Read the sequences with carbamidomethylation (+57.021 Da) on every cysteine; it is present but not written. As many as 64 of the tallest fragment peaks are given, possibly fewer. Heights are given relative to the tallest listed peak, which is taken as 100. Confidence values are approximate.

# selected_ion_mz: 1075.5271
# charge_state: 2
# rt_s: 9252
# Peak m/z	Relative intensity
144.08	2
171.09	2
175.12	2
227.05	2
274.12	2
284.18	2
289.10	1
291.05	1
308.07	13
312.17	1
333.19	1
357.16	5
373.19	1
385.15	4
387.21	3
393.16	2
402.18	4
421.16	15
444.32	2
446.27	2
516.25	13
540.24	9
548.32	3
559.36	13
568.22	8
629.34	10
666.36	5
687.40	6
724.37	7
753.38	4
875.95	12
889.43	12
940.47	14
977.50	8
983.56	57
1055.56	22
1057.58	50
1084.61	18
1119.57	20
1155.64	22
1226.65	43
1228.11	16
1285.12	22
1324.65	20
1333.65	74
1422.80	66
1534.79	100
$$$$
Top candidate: CM(ox)IFCPVAATPAQQDALLK
Chance of being right: 0.99
Modifications: oxidation on M2; Molecular formula: C93H152N24O28S3; Calculated mass: 2149.0370 Da; Explained intensity: 36%; From protein: L-dopachrome isomerase (BN1205_083780, A0A0F7V470); Organism: Toxoplasma gondii; Order not fixed by the main ion series: C1-M2, P6-V7, P11-Q13, Q14-D15, A16-K19
Assignments:
y4	444.32
y6	687.40
y9	983.56
y10	1084.61
y11	1155.64
y12	1226.65
y14	1422.80
b2	308.07
b3	421.16
b4	568.22
b3-64	357.16
a3	393.16

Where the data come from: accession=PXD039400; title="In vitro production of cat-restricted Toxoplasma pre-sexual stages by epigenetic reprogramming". Species in the dataset: Homo sapiens and Toxoplasma gondii RH. Sample conditions: strain: RH AP2XII-1 mAID / AP2XI-2 mAID; material: infected human foreskin fibroblast cells; genotype: AP2XII-1 and AP2XI-2 conditional double knockdown (auxin-inducible degron); treatment: indole-3-acetic acid (AP2 depletion); time: 48 h; medium: DMEM with 10% fetal bovine serum. Proteolytic enzyme: trypsin. Measurements were performed with Q Exactive HF as the instrument.